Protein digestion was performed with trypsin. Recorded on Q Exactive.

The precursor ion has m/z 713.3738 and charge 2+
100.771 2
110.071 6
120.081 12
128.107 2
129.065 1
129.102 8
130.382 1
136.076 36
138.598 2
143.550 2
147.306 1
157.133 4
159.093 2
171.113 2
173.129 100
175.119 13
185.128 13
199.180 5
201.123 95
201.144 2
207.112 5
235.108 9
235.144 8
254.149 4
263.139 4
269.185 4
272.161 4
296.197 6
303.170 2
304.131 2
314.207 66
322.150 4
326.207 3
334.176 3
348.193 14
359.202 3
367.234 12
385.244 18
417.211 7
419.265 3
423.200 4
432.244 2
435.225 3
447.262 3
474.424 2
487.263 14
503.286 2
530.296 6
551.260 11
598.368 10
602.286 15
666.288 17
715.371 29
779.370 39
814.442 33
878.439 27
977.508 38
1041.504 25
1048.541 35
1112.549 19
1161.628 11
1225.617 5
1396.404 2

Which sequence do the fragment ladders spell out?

With a charge of 2+, the precursor at m/z 713.3738 amounts to 1424.733 Da as a neutral molecule.

y ladder, read from the C-terminal end, beginning with water plus a proton (19.018):
y1 175.119: +156.101 = R
y2 322.150: +147.031 = M(+15.99)
y3 423.200: +101.050 = T
y4 551.260: +128.060 = Q
y5 666.288: +115.028 = D
y6 779.370: +113.082 = L/I
y7 878.439: +99.069 = V
y8 1041.504: +163.065 = Y
y9 1112.549: +71.045 = A
y10 1225.617: +113.068 = L/I
From the end of the y ladder to the whole peptide (MH+): 200.12 = a gap that fits L/I + S, or T + V (order open)

b ions in order from the N-terminus, measured from a proton (1.007):
b2 201.123: +200.116 = a gap that fits L/I + S, or T + V (order open)
b3 314.207: +113.084 = L/I
b4 385.244: +71.037 = A

These steps get as far as [200.116 Da]LAYVLDQTM(ox)R, leaving the gaps open. Mass does not tell L from I, so L stands for either.

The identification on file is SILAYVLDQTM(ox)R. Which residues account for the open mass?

200.116 Da is SI, whose residues add up to 200.116.
Whole peptide: calculated 1424.733 Da, measured 1424.733.

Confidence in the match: 0.99
Assigned peaks: 175.119 [y1] | 322.150 [y2] | 423.200 [y3] | 551.260 [y4] | 666.288 [y5] | 779.370 [y6] | 878.439 [y7] | 1041.504 [y8] | 1112.549 [y9] | 1225.617 [y10] | 201.123 [b2] | 314.207 [b3] | 385.244 [b4] | 359.202 [y3-CH4SO] | 487.263 [y4-CH4SO] | 602.286 [y5-CH4SO] | 715.371 [y6-CH4SO] | 814.442 [y7-CH4SO] | 977.508 [y8-CH4SO] | 1048.541 [y9-CH4SO] | 1161.628 [y10-CH4SO] | 296.197 [b3-H2O] | 367.234 [b4-H2O] | 530.296 [b5-H2O] | 173.129 [a2] | 157.133 [int(LA-CO)] | 185.128 [int(LA)] | 207.112 [int(AY-CO)] | 235.108 [int(AY)] | 235.144 [int(YV-CO)] | 263.139 [int(YV)] | 334.176 [int(AYV)] | 348.193 [int(LAY)] | 447.262 [int(LAYV)] | 136.076 [imm Y]